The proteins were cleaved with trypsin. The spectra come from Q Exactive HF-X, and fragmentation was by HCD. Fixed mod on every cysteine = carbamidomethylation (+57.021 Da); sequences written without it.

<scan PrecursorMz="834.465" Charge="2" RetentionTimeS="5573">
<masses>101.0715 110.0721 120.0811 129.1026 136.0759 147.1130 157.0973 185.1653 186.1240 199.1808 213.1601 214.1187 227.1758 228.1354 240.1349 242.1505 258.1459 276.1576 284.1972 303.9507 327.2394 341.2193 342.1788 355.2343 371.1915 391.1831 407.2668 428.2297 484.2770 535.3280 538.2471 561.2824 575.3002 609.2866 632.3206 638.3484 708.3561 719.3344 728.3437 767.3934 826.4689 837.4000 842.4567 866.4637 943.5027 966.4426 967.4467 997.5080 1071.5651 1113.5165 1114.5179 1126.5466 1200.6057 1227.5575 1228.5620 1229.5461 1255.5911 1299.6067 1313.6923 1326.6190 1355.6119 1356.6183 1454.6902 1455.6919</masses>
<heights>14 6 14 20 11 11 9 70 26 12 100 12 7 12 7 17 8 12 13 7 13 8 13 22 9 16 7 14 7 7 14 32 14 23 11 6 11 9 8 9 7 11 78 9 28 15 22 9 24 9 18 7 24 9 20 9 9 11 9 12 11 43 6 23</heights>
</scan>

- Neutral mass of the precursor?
  1666.915 Da, calculated as (m/z − 1.00728) × 2.

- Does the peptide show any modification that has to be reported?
  No reportable modification.

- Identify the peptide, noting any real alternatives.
  LLGALEQTPLAPMASR, probability 99%

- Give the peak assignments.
  561.2824: y5, 632.3206: y6, 842.4567: y8, 943.5027: y9, 1071.5651: y10, 1200.6057: y11, 1313.6923: y12, 227.1758: b2, 284.1972: b3, 355.2343: b4, 826.4689: b8, 199.1808: a2, 327.2394: a4, 242.1505: internal LGA, 371.1915: internal LEQ, 101.0715: imm. Q
Probable second peptide in the scan: VLVGANFEEVAFDEK, charge 2, m/z 833.92; its peaks: 147.1130: y1, 213.1601: b2, 276.1576: y2, 391.1831: y3, 609.2866: y5, 708.3561: y6, 837.4000: y7, 966.4426: y8, 1113.5165: y9, 1227.5575: y10, 1355.6119: y12, 1454.6902: y13